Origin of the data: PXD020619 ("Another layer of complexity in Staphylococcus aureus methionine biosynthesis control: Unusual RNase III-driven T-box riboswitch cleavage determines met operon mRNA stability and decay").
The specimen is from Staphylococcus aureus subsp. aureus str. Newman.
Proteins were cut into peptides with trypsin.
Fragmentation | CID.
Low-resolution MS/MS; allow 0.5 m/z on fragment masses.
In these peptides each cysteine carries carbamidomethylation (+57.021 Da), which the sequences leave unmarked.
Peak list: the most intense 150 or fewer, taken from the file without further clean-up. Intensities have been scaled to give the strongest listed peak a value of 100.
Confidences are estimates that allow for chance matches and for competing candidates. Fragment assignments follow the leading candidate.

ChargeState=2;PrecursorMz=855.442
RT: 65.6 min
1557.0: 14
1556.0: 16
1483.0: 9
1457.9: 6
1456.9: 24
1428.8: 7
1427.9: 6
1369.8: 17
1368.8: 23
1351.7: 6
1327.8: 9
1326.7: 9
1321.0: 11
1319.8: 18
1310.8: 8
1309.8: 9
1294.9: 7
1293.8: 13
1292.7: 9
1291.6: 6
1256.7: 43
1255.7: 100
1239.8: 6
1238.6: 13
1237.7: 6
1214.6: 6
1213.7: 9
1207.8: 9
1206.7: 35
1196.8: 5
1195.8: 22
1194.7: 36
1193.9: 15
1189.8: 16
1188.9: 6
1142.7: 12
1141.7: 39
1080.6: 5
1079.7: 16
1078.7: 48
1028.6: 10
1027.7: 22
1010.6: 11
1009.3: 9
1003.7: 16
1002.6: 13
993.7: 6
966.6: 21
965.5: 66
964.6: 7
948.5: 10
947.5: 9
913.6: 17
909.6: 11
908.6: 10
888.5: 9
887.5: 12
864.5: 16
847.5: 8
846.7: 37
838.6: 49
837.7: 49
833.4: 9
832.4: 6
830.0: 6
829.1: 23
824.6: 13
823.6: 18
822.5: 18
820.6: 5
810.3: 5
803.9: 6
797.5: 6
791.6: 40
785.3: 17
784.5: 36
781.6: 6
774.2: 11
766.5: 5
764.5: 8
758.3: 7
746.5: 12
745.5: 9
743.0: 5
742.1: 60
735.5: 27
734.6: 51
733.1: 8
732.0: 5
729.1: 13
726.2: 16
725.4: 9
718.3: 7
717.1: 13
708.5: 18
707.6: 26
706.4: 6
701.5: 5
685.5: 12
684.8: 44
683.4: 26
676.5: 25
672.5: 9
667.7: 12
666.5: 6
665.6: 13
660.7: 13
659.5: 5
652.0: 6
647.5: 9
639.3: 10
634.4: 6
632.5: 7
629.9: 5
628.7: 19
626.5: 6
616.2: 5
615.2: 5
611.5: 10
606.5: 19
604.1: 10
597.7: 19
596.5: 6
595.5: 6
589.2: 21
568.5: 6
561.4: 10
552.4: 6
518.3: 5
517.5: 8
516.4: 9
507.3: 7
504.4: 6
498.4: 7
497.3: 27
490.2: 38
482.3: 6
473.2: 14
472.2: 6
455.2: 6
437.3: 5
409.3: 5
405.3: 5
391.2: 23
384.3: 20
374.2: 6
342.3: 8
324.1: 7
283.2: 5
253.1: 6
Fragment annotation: y2 (283.2) | y3 (384.3) | y4 (497.3) | y5 (626.5) | y7 (784.5) | y8 (913.6) | y10 (1141.7) | y11 (1255.7) | y12 (1368.8) | y12++ (684.8) | y13++ (734.6) | b3 (342.3) | b7 (797.5) | b11 (1213.7) | b12 (1326.7) | y7-H2O (766.5) | y11-H2O (1237.7) | y11-NH3 (1238.6) | y12-NH3 (1351.7) | b3-H2O (324.1) | b4-H2O (437.3) | b5-NH3 (552.4) | b8-H2O (908.6) | b6 or y6 (683.4) | y9-NH3 or b9-NH3 (1010.6) | y9 or b9 (1027.7) | precursor-H2O++ (846.7) | y4 13C (498.4) | y7 13C (785.3) | y10 13C (1142.7) | b11 13C (1214.6) | y11-NH3 13C (1239.8) | y11 13C (1256.7) | b12 13C (1327.8) | y12 13C (1369.8)
Peptide call: EIVINNNETGEITQK(+8.01)
How sure: near certain, 99%
Calculated monoisotopic mass: 1708.8723 Da; Cleavages seen: 10 of 14; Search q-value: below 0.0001; Protein's organism: Staphylococcus aureus; Residues whose order the peaks leave open: E1-I2, T9-G10, Q14-K15